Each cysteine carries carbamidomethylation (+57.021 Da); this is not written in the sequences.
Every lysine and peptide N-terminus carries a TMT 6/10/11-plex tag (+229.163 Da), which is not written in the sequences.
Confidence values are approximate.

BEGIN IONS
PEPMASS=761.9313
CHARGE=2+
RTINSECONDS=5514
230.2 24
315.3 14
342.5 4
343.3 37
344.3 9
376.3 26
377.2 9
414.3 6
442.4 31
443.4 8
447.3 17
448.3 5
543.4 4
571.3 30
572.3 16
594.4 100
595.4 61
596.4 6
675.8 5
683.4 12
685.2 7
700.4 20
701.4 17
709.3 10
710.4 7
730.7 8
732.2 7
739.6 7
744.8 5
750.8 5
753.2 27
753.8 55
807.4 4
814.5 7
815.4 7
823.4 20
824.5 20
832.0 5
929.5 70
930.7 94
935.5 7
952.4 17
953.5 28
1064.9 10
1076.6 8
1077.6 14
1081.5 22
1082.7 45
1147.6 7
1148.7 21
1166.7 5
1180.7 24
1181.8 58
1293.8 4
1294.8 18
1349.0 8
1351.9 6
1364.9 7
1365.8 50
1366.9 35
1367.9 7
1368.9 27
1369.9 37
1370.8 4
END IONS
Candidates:
- LVEENDFAK: 0.99
Modified residues: only the fixed ones; Elemental formula: C63[13C]8H113N13[15N]2O21; Calculated mass: 1521.8445 Da; Cleavages seen: 8 of 8; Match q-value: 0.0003; From protein: Cation-chloride cotransporter (PAPYR_3333, A0ABQ8US18); Protein positions: 647-655; Organism: Paratrimastix pyriformis; Observed mass: 1521.848 Da; Order taken from the database: none
Identified fragments: a1 at 315.3, b1 at 343.3, y1 at 376.3, y1 M+1 at 377.2, a2 at 414.3, b2 at 442.4, b2 M+1 at 443.4, y2 at 447.3, y2 M+1 at 448.3, a3 at 543.4, b3 at 571.3, y3 at 594.4, b4 at 700.4, y4 at 709.3, precursor-H2O²⁺ at 753.2, precursor-NH3²⁺ at 753.8, b5 at 814.5, y5 at 823.4, b6 at 929.5, y6-NH3 at 935.5, y6 at 952.4, b7 at 1076.6, y7 at 1081.5, b8 at 1147.6, y8 at 1180.7

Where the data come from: The sample was obtained from Paratrimastix pyriformis. Sample details: material: cells; tmt channels: differential centrifugation subcellular fractions (LOPIT). Proteins were digested with trypsin. The spectra come from Orbitrap Fusion, and fragmentation was by CID. Fragments were measured at unit resolution, so match them within 0.5 m/z.